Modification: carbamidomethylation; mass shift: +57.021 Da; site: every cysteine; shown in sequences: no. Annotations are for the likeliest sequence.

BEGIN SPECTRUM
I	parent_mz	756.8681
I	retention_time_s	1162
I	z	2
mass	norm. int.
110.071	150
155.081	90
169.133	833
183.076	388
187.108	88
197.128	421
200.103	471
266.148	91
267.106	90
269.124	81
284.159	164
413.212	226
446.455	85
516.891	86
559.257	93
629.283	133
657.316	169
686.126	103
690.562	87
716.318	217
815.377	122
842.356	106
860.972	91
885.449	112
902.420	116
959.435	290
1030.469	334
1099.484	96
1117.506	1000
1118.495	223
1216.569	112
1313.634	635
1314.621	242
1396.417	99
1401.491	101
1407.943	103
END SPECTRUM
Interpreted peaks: {"y3 +HEK": 413.21, "y5 +SE": 629.28, "y6 +S": 716.32, "y7 +V": 815.38, "y8 +S": 902.42, "y9 +G": 959.44, "y10 +A": 1030.47, "y11 +S": 1117.51, "y11++": 559.26, "y12 +V": 1216.57, "y13 +P": 1313.63, "y13++": 657.32, "b2 +AQ": 200.10, "y11-H2O": 1099.48, "b2-NH3": 183.08, "int PV-CO": 169.13, "int VS": 187.11, "int PV": 197.13, "int PVS-H2O": 266.15, "int EH": 267.11, "int PVS": 284.16, "immonium H": 110.07}
Call: AQPVSAGSVSSEHEK
Confidence in the match: 99%
Mods: none
Elemental formula: C62H101N19O25
Calculated mass: 1511.7216 Da
Error: +0.0 ppm
Bonds covered: 10 of 14
Measured neutral mass: 1511.722 Da

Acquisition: The proteins had been digested by trypsin. Precursors were fragmented using HCD; instrument: Q Exactive.